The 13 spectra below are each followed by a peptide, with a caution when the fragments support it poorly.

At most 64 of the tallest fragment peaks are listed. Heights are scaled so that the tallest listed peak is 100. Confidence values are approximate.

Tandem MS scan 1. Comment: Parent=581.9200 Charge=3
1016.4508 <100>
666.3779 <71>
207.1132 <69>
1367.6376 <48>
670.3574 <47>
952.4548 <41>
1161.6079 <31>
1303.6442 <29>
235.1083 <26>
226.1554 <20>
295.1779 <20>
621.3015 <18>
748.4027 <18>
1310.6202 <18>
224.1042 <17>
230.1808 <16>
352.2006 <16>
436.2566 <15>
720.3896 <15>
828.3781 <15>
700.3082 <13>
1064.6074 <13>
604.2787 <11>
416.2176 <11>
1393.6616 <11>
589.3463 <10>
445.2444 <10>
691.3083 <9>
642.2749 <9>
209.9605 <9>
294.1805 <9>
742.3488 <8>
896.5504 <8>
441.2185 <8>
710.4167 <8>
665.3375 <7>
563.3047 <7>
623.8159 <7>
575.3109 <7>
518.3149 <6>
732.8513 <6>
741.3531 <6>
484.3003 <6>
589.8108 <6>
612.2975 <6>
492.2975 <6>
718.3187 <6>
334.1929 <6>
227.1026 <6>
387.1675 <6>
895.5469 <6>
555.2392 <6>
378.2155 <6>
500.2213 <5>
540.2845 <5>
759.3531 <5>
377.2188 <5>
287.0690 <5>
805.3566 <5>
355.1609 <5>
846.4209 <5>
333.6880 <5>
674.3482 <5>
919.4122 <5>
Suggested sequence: YATS(+79.97)PKPNNSYM(+15.99)FK
Conf.: very likely, 90%
Close rivals: YAT(+79.97)SPKPNNSYM(+15.99)FK, long shot, 10%
Modified residues: phosphorylation on S4 and oxidation on M12
Monoisotopic mass: 1742.7375 Da
Explained intensity: 36%
Observed mass: 1742.738 Da
Peak identities (first sequence): 294.1805 y2+; 441.2185 y3+; 604.2787 y4+; 691.3083 y5+; 805.3566 y6+; 919.4122 y7+; 1016.4508 y8+; 621.3015 y10++; 235.1083 b2+; 377.2188 y3-CH4SO+; 540.2845 y4-CH4SO+; 741.3531 y6-CH4SO+; 952.4548 y8-CH4SO+; 500.2213 y8-NH3++; 612.2975 y10-H2O++; 1310.6202 y11-H3PO4+; 207.1132 a2+

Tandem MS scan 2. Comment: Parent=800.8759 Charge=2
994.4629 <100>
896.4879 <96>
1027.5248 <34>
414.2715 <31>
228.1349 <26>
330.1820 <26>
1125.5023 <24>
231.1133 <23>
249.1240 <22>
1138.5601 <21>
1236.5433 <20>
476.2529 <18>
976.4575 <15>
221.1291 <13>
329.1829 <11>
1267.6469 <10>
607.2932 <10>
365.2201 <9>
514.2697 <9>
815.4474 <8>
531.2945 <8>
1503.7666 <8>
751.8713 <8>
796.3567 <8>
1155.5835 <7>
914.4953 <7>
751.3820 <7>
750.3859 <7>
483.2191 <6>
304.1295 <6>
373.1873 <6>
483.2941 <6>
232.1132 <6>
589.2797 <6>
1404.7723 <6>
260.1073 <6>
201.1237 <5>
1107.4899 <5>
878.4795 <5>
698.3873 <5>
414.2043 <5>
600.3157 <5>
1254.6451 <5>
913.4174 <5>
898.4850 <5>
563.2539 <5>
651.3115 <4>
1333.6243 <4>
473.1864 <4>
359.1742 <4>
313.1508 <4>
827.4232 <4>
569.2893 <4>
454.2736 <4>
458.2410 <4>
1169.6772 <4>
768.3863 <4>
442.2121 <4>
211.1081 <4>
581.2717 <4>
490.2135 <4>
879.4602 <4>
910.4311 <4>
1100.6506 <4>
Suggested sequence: FTVQMPTSQS(+79.97)PAVK
Conf.: near certain, 99%
Modified residues: phosphorylation on S10
Monoisotopic mass: 1599.7368 Da
Explained intensity: 73%
Observed mass: 1599.737 Da
Peak identities: 414.2715 y4+; 581.2717 y5+; 796.3567 y7+; 994.4629 y9+; 1125.5023 y10+; 563.2539 y10++; 249.1240 b2+; 476.2529 b4+; 607.2932 b5+; 483.2941 y5-H3PO4+; 698.3873 y7-H3PO4+; 896.4879 y9-H3PO4+; 976.4575 y9-H2O+; 1027.5248 y10-H3PO4+; 1107.4899 y10-H2O+; 514.2697 y10-H3PO4++; 1155.5835 y11-H3PO4+; 1236.5433 y11-NH3+; 1254.6451 y12-H3PO4+; 231.1133 b2-H2O+; 330.1820 b3-H2O+; 458.2410 b4-H2O+; 589.2797 b5-H2O+; 221.1291 a2+; 201.1237 internal TV; 228.1349 internal VQ; 232.1132 internal QM-CO; 260.1073 internal QM; 329.1829 internal TVQ; 359.1742 internal VQM

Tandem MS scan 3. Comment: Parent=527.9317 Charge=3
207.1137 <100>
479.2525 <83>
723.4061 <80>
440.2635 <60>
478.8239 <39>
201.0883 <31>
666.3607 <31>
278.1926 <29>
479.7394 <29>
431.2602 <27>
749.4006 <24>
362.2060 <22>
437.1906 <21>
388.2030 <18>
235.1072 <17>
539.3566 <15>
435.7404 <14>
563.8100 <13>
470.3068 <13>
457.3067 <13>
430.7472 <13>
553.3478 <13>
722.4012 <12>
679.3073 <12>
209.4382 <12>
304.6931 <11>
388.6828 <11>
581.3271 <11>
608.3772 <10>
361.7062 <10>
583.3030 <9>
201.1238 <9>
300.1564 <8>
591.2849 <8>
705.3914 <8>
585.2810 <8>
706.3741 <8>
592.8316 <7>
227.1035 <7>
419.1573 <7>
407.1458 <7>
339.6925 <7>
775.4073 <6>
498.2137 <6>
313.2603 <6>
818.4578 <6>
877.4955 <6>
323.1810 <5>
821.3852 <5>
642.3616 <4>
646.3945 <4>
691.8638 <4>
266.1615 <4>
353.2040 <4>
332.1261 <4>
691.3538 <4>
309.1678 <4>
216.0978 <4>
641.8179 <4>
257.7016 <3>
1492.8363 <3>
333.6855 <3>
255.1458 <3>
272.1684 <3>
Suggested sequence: AEVLGHKT(+79.97)PEPAPR
Conf.: near certain, 99%
Modified residues: phosphorylation on T8
Monoisotopic mass: 1580.7712 Da
Explained intensity: 21%
Observed mass: 1580.773 Da
Peak identities: 272.1684 y2+; 440.2635 y4+; 666.3607 y6+; 333.6855 y6++; 585.2810 y10++; 641.8179 y11++; 691.3538 y12++; 201.0883 b2+; 300.1564 b3+; 255.1458 y2-NH3+; 749.4006 y7-H3PO4+; 877.4955 y8-H3PO4+; 592.8316 y11-H3PO4++; 642.3616 y12-H3PO4++; 818.4578 b8-H3PO4+

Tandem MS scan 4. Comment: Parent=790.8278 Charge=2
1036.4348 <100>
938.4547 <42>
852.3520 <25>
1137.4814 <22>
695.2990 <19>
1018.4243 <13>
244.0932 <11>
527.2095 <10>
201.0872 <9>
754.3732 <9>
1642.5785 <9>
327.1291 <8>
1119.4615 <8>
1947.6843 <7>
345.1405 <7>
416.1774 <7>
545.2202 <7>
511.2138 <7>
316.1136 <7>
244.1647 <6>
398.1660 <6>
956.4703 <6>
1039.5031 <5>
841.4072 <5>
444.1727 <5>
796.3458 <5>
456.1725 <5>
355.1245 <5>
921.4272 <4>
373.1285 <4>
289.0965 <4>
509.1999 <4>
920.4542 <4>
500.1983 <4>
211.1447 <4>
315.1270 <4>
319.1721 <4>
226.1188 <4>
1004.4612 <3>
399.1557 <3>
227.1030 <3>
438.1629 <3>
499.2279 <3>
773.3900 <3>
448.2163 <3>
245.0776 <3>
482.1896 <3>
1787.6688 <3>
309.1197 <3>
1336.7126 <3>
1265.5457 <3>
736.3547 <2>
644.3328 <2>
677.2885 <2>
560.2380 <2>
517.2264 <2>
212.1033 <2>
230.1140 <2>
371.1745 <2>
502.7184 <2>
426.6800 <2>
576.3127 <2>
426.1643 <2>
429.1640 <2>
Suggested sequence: AEDGATPSPSNET(+79.97)PK
Conf.: very likely, 90%
Close rivals: AEDGATPSPS(+79.97)NETPK, long shot, 10%
Modified residues: phosphorylation on T13
Monoisotopic mass: 1579.6403 Da
Explained intensity: 67%
Observed mass: 1579.641 Da
Peak identities (first sequence): 244.1647 y2+; 852.3520 y7+; 426.6800 y7++; 1036.4348 y9+; 1137.4814 y10+; 1265.5457 y12+; 201.0872 b2+; 316.1136 b3+; 444.1727 b5+; 545.2202 b6+; 754.3732 y7-H3PO4+; 841.4072 y8-H3PO4+; 938.4547 y9-H3PO4+; 1018.4243 y9-H2O+; 1039.5031 y10-H3PO4+; 1119.4615 y10-H2O+; 560.2380 y10-H2O++; 355.1245 b4-H2O+; 426.1643 b5-H2O+; 527.2095 b6-H2O+; 416.1774 a5+; 517.2264 a6+; 212.1033 internal GAT-H2O; 230.1140 internal GAT; 244.0932 internal NE; 245.0776 internal ED; 345.1405 internal DGAT

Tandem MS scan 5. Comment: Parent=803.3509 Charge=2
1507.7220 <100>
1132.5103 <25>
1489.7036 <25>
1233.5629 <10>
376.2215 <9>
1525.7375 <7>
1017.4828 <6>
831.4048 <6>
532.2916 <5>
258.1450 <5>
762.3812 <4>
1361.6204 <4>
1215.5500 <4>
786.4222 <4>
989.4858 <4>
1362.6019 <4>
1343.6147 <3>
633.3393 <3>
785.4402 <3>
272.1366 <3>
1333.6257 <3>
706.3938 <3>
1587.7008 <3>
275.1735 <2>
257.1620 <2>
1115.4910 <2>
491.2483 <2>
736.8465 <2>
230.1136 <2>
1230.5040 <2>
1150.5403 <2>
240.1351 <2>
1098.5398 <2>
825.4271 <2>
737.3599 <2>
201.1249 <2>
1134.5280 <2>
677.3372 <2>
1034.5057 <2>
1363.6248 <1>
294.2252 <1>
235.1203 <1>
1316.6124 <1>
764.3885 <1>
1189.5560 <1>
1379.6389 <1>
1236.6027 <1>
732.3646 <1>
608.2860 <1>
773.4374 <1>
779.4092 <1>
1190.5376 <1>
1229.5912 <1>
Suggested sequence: RDLFTES(+79.97)WDTQK
Conf.: near certain, 99%
Modified residues: phosphorylation on S7
Monoisotopic mass: 1604.6872 Da
Explained intensity: 31%
Observed mass: 1604.687 Da
Peak identities: 275.1735 y2+; 376.2215 y3+; 491.2483 y4+; 677.3372 y5+; 272.1366 b2+; 532.2916 b4+; 633.3393 b5+; 762.3812 b6+; 1230.5040 b9+; 257.1620 y2-H2O+; 258.1450 y2-NH3+; 1236.6027 y10-H3PO4+; 831.4048 b7-H3PO4+; 1017.4828 b8-H3PO4+; 1132.5103 b9-H3PO4+; 1233.5629 b10-H3PO4+; 1361.6204 b11-H3PO4+

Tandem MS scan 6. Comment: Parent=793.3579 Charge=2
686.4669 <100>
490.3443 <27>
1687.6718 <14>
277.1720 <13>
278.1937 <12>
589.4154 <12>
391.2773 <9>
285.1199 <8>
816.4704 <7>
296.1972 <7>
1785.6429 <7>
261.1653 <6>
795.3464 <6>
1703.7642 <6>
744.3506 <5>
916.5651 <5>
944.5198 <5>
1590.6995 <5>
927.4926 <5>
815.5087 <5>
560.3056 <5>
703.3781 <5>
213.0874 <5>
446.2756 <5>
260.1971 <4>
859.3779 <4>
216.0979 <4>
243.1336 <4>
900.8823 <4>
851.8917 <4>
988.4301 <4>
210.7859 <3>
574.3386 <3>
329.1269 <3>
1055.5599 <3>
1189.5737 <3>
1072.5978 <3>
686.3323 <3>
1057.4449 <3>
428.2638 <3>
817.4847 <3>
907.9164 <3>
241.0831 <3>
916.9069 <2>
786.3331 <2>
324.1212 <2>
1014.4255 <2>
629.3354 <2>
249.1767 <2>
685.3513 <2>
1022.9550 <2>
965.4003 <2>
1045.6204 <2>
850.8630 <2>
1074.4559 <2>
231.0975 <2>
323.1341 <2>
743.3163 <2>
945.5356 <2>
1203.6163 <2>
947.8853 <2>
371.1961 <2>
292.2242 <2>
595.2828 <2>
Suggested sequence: TNS(+79.97)MQQLEQWIK
Conf.: very likely, 85%
Modified residues: phosphorylation on S3
Monoisotopic mass: 1584.7007 Da
Explained intensity: 14%
Observed mass: 1584.701 Da
Peak identities: 260.1971 y2+; 446.2756 y3+; 574.3386 y4+; 703.3781 y5+; 816.4704 y6+; 944.5198 y7+; 1203.6163 y9+; 216.0979 b2+; 428.2638 y3-H2O+; 927.4926 y7-NH3+; 1055.5599 y8-NH3+; 285.1199 b3-H3PO4+

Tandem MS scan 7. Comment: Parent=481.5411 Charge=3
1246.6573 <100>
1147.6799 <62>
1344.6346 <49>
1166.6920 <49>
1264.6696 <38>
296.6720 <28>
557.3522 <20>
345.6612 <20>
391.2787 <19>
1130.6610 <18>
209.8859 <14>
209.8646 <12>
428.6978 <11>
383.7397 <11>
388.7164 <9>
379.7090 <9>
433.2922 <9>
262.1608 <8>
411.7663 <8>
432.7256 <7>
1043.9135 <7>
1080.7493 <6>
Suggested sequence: unidentified
Observed mass: 1441.601 Da

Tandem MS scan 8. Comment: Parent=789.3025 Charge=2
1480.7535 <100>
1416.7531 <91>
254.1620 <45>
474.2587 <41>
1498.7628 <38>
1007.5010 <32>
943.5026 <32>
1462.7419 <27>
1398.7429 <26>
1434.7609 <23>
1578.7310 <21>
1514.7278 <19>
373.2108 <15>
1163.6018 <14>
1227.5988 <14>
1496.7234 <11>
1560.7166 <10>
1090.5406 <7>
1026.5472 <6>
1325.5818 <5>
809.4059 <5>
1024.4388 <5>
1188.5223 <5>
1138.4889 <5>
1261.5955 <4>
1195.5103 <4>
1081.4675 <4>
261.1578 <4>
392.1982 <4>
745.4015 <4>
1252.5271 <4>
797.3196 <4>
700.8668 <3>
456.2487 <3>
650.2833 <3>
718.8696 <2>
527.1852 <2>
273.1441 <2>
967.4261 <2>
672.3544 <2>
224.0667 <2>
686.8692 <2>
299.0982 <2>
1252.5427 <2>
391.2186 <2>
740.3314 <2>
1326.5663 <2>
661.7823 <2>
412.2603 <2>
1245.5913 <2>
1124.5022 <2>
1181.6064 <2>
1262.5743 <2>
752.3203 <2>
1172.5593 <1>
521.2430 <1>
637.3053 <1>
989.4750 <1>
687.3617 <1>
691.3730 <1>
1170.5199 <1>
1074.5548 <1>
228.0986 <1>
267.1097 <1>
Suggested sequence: AS(+79.97)SGGGGGGLM(+15.99)EEMNK
Conf.: toss-up, 55%
Close rivals: ASS(+79.97)GGGGGGLM(+15.99)EEMNK, long shot, 35%
Observed mass: 1576.590 Da
Peak identities (first sequence): 261.1578 y2+; 392.1982 y3+; 521.2430 y4+; 650.2833 y5+; 797.3196 y6+; 967.4261 y8+; 1024.4388 y9+; 1081.4675 y10+; 1138.4889 y11+; 1195.5103 y12+; 1252.5271 y13+; 228.0986 b3-H3PO4+

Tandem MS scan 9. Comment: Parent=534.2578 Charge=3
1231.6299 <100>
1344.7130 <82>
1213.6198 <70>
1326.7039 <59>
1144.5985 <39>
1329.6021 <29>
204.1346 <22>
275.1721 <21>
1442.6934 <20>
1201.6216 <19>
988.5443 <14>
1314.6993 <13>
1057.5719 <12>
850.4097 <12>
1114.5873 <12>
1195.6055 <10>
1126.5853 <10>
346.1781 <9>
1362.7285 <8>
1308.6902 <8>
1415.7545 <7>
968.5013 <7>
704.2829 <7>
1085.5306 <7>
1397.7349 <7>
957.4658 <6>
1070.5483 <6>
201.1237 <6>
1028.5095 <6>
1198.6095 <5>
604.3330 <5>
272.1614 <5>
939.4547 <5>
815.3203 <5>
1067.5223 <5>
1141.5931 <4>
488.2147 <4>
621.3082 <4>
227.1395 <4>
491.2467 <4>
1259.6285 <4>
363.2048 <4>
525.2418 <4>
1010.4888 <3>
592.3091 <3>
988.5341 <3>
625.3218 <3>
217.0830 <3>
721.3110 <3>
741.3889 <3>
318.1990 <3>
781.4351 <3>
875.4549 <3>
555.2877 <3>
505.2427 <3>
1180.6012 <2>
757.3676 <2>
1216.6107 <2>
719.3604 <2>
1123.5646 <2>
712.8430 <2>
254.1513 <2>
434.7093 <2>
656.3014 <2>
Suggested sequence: SALSSS(+79.97)LRDLSEAGK
Conf.: likely, 75%
Close rivals: SALS(+79.97)SSLRDLSEAGK, long shot, 10%; SALSS(+79.97)SLRDLSEAGK, long shot, 10%
Observed mass: 1599.752 Da
Peak identities (first sequence): 204.1346 y2+; 275.1721 y3+; 491.2467 y5+; 604.3330 y6+; 719.3604 y7+; 875.4549 y8+; 988.5443 y9+; 1329.6021 y12+; 1442.6934 y13+; 757.3676 y14++; 272.1614 b3+; 1057.5719 y10-H3PO4+; 1144.5985 y11-H3PO4+; 1231.6299 y12-H3PO4+; 656.3014 y12-H2O++; 1344.7130 y13-H3PO4+; 712.8430 y13-H2O++; 1415.7545 y14-H3PO4+; 254.1513 b3-H2O+; 201.1237 internal LS; 217.0830 internal SE

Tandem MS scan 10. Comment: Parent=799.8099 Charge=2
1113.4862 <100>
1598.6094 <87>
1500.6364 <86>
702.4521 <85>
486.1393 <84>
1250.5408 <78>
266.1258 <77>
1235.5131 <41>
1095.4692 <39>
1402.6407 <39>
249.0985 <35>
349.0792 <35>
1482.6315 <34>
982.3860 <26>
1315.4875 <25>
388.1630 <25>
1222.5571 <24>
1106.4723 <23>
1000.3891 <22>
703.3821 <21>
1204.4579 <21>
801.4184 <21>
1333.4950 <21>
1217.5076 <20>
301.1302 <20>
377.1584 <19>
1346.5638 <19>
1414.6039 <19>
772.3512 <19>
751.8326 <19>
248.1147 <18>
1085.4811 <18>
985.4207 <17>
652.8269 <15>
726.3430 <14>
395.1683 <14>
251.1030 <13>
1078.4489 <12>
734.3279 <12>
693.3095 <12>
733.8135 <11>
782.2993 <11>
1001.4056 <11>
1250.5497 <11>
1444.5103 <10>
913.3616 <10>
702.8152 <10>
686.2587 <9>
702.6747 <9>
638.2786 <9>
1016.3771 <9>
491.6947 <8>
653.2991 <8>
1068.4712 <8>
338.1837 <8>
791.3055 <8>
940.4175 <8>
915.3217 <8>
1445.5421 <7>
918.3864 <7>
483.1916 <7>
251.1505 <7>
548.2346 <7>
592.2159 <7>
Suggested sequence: HQESTTDNSLHYS(+79.97)
Conf.: near certain, 99%
Modified residues: phosphorylation on S13
Monoisotopic mass: 1597.6046 Da
Explained intensity: 61%
Observed mass: 1597.605 Da
Peak identities: 349.0792 y2+; 486.1393 y3+; 686.2587 y5+; 915.3217 y7+; 1016.3771 y8+; 1204.4579 y10+; 1333.4950 y11+; 266.1258 b2+; 395.1683 b3+; 913.3616 b8+; 1000.3891 b9+; 1113.4862 b10+; 1250.5408 b11+; 251.1030 y2-H3PO4+; 388.1630 y3-H3PO4+; 918.3864 y8-H3PO4+; 1106.4723 y10-H3PO4+; 1235.5131 y11-H3PO4+; 1315.4875 y11-H2O+; 1444.5103 y12-NH3+; 248.1147 b2-H2O+; 249.0985 b2-NH3+; 377.1584 b3-H2O+; 782.2993 b7-NH3+; 982.3860 b9-H2O+; 491.6947 b9-H2O++; 1095.4692 b10-H2O+; 548.2346 b10-H2O++; 1085.4811 a10+; 791.3055 prec-NH3++; 1598.6094 prec+; 251.1505 internal LH; 301.1302 internal HY; 338.1837 internal SLH

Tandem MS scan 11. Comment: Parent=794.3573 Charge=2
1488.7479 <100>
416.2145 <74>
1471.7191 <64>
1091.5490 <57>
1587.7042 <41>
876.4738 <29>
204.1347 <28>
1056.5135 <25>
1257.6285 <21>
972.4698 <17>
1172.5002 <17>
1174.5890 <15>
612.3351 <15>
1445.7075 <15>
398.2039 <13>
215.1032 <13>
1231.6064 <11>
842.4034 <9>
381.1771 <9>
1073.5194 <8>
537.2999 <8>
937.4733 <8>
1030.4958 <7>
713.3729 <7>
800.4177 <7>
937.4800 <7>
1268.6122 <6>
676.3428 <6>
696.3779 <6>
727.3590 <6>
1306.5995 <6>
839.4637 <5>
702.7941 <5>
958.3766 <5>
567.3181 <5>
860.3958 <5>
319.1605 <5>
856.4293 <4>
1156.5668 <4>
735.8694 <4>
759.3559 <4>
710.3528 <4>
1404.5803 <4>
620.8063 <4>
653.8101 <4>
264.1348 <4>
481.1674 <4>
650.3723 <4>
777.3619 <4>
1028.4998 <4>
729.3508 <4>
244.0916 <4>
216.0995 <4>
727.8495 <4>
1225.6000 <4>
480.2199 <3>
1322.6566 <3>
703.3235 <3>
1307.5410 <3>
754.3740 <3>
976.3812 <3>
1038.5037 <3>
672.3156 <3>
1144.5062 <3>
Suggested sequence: DVTT(+79.97)PGHSTPVPDGK
Conf.: very likely, 90%
Close rivals: DVT(+79.97)TPGHSTPVPDGK, long shot, 5%
Modified residues: phosphorylation on T4
Monoisotopic mass: 1586.6978 Da
Explained intensity: 39%
Observed mass: 1586.700 Da
Peak identities (first sequence): 204.1347 y2+; 319.1605 y3+; 416.2145 y4+; 612.3351 y6+; 800.4177 y8+; 937.4733 y9+; 1091.5490 y11+; 215.1032 b2+; 976.3812 b9+; 1172.5002 b11+; 398.2039 y4-H2O+; 1174.5890 y12-H3PO4+; 958.3766 b9-H2O+; 672.3156 b14-H3PO4++; 1144.5062 a11+; 1587.7042 prec+; 480.2199 internal PGHST

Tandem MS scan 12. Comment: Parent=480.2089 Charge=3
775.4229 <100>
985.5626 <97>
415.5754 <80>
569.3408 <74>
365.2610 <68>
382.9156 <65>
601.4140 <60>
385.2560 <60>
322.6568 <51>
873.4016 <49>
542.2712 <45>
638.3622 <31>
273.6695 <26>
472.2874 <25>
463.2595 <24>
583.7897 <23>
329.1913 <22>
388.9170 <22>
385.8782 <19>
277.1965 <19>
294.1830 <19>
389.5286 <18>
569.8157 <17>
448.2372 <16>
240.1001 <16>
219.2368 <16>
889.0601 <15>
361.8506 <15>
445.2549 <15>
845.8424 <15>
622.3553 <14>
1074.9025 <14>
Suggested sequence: SST(+79.97)PLHS(+79.97)PSPIR
Conf.: very likely, 90%
Close rivals: S(+79.97)STPLHS(+79.97)PSPIR, long shot, 5%
Modified residues: phosphorylation on T3 and phosphorylation on S7
Monoisotopic mass: 1437.6055 Da
Explained intensity: 45%
Observed mass: 1437.605 Da
Peak identities (first sequence): 385.2560 y3+; 472.2874 y4+; 569.3408 y5+; 873.4016 y7+; 542.2712 y9++; 361.8506 y9+++; 638.3622 y6-H3PO4+; 775.4229 y7-H3PO4+; 985.5626 y9-H3PO4+; 583.7897 y10-H3PO4++

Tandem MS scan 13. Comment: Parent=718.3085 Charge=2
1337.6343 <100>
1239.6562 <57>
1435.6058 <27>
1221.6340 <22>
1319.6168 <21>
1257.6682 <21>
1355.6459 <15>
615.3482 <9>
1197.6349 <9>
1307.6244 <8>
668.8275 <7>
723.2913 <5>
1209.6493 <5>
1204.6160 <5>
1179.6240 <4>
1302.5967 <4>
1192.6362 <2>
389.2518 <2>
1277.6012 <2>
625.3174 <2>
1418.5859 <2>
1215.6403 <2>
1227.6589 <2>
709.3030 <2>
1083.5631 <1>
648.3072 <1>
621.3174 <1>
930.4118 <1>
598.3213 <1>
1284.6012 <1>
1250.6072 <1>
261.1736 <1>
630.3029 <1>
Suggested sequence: RS(+79.97)SRSS(+79.97)PELTR
Conf.: long shot, 15%
Close rivals: RSS(+79.97)RSS(+79.97)PELTR, long shot, 15%; RSSRS(+79.97)S(+79.97)PELTR, long shot, 15%
Observed mass: 1434.602 Da
Peak identities (first sequence): 389.2518 y3+; 615.3482 y5+; 598.3213 y5-NH3+; 723.2913 b6-H3PO4+; 709.3030 prec-H2O++; 1435.6058 prec+

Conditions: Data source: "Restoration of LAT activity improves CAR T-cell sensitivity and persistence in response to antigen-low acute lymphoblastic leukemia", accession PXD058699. The sample was taken from Homo sapiens. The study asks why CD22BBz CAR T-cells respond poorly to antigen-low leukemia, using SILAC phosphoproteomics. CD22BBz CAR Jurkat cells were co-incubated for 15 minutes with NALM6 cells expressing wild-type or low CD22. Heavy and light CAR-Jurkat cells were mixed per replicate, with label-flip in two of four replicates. The protease here was trypsin. Mass spectrometer used: Q Exactive HF-X. Processing: isotope clusters collapsed and converted to charge 1; other peaks left as measured.